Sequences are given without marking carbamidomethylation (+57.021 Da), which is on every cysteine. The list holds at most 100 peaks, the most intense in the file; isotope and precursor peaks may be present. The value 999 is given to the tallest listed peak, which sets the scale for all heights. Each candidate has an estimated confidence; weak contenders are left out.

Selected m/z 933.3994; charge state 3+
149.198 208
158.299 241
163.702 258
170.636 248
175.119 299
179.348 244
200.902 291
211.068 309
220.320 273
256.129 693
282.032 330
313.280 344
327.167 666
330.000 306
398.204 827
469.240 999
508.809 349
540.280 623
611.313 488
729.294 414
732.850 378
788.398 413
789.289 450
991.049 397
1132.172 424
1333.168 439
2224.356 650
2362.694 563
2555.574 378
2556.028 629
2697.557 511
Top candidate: [Acetyl]-AAAAAAAAAAGDSDSWDADTFSM[Oxidation]EDPVR, probability 90%
Monoisotopic mass: 2797.1773 Da; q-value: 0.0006; Precursor neutral mass: 2797.176 Da; Residues the ladder does not order: A1-A3, A9-V27
Annotated peaks:
mz,ion
175.119,y1
256.129,b3
327.167,b4
398.204,b5
469.240,b6
540.280,b7
611.313,b8

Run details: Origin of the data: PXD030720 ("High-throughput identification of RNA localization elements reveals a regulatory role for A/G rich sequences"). The sample derives from Mus musculus. Recorded for this sample: material: RNA pull-down eluate from differentiated neuronal cell lysate; extract: desthiobiotinylated RNA affinity purification. Digestion was done with trypsin. The mass spectrometer was Q Exactive HF. Fragment peaks have been charge-reduced to 1+ wherever their charge could be determined.